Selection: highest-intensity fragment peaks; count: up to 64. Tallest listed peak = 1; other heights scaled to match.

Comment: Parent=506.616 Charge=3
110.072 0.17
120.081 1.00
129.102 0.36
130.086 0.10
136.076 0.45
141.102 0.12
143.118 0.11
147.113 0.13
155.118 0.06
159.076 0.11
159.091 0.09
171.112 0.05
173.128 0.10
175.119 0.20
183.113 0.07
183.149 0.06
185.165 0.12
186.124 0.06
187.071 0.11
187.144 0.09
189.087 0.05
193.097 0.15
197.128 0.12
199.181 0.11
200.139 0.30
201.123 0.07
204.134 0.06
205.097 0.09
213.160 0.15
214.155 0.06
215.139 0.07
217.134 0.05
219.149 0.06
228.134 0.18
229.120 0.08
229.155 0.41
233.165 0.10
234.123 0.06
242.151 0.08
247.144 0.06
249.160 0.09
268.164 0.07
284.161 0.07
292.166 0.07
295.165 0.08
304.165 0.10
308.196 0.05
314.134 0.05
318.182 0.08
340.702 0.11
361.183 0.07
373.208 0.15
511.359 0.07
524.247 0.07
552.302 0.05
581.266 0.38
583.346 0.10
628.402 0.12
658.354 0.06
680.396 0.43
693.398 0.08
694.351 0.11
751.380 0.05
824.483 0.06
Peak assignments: 136.076 [imm. Y] | 141.102 [b2-H2O^2] | 175.119 [y1] | 186.124 [b1] | 304.165 [y2] | 314.134 [internal PSE] | 361.183 [y3] | 511.359 [b4] | 524.247 [y4] | 581.266 [y5] | 658.354 [y12-NH3^2] | 694.351 [y6] | 824.483 [b7]
Match: (cam)-KLVIPSELGYGER
Probability correct: 30%
Close rivals: K(cam)LVIPSELGYGER [10%]; KLVIPSE(cam)LGYGER [5%]; none of these [55%]
The fragments leave the site open.
Neutral mass: 1516.826 Da

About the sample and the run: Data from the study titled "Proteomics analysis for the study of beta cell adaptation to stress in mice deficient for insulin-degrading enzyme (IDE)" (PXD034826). Material from Mus musculus was analysed. Sample conditions: strain: NOD; material: pancreatic islets. Proteolysis was carried out with trypsin. What were the spectra measured on? timsTOF. Peaks come from MaxQuant's processed lists, in which most multiply charged fragments are given as 1+.